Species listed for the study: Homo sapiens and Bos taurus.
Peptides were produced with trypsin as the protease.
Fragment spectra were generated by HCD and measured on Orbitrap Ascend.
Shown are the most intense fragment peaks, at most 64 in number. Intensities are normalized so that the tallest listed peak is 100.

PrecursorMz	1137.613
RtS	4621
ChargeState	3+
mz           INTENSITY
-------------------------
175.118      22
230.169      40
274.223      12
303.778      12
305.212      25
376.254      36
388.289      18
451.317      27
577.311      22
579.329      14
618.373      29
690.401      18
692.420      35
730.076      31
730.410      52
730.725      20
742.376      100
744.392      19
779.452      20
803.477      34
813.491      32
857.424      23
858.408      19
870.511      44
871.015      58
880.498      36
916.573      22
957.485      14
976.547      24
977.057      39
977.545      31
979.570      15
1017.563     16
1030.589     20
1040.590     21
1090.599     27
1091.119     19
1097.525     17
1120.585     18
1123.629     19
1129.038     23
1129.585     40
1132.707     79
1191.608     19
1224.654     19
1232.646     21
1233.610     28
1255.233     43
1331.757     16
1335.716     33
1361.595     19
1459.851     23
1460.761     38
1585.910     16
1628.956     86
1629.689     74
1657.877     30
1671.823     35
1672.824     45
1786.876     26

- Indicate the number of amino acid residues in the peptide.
  Number of residues: 24.

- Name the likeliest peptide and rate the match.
  [TMTpro]-ASNLLLNYK[TMTpro]NPDQVYLVDYGLAYR (0.99)

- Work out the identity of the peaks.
  175.118 [y1]; 305.212 [whole tag]; 376.254 [b1]; 579.329 [y5]; 690.401 [b4]; 742.376 [y6]; 803.477 [b5]; 813.491 [b9^2]; 857.424 [y7]; 870.511 [b10^2]; 871.015 [b10^2 isotope]; 916.573 [b6]; 976.547 [b12^2]; 977.057 [b12^2 isotope]; 1040.590 [b13^2]; 1232.646 [y10]; 1671.823 [y14]; 1672.824 [y14 isotope]

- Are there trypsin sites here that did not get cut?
  Missed cleavages: 1; C-terminal to K9.

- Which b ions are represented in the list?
  b1, b4, b5, b6, b9, b10, b12 and b13.

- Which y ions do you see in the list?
  y1, y5, y6, y7, y10 and y14.

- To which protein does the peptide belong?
  Serine/threonine-protein kinase VRK1 (VRK1, Q99986, Homo sapiens), residues 180 to 203.